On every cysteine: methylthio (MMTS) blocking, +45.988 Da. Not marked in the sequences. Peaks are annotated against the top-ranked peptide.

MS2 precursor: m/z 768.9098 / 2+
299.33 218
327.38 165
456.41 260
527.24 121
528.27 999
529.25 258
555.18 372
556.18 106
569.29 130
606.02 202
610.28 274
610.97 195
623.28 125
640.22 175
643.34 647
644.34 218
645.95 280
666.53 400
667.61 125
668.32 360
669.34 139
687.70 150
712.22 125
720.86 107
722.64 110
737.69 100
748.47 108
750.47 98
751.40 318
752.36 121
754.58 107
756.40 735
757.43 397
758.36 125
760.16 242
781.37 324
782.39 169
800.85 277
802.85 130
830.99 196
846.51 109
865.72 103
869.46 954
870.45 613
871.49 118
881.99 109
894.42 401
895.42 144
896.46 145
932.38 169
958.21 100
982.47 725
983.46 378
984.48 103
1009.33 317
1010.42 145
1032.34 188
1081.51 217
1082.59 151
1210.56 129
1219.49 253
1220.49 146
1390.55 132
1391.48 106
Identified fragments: 528.27 [y4+], 643.34 [y5+ +D], 756.40 [y6+ +I], 869.46 [y7+ +L], 982.47 [y8+ +I], 1081.51 [y9+ +V], 1210.56 [y10+ +E], 606.02 [y10++], 555.18 [b4+], 668.32 [b5+ +I], 781.37 [b6+ +L], 894.42 [b7+ +I], 1390.55 [b11+], 527.24 [a4+], 640.22 [a5+], 760.16 [p-H2O++], 529.25 [y4+ isotope], 556.18 [b4+ isotope], 644.34 [y5+ isotope], 669.34 [b5+ isotope], 757.43 [y6+ isotope], 782.39 [b6+ isotope], 870.45 [y7+ isotope], 895.42 [b7+ isotope], 983.46 [y8+ isotope], 1082.59 [y9+ isotope], 1391.48 [b11+ isotope]
Putative peptide: YYEVILIDPFHK
Estimated confidence: 99%
Modified residues: none | Theoretical neutral mass: 1535.8024 Da | Mass error: +1.7 ppm | Share of listed intensity explained: 60% | Bonds covered: 8 of 11 | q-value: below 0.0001 | Protein match: Ribosomal protein L15 (BEMITA_LOCUS8339, A0A7S5HG42) | Position in protein: 129-140 | Precursor neutral mass: 1535.805 Da

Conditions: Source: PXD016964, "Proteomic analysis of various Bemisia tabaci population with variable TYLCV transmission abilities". Derived from Bemisia tabaci. Conditions of this sample: material: whole adult insects; medium: cotton seedlings. The enzyme used for digestion was trypsin. Measurements were performed with LTQ Orbitrap Velos as the instrument. MS2 resolution: low (0.5 m/z tolerance).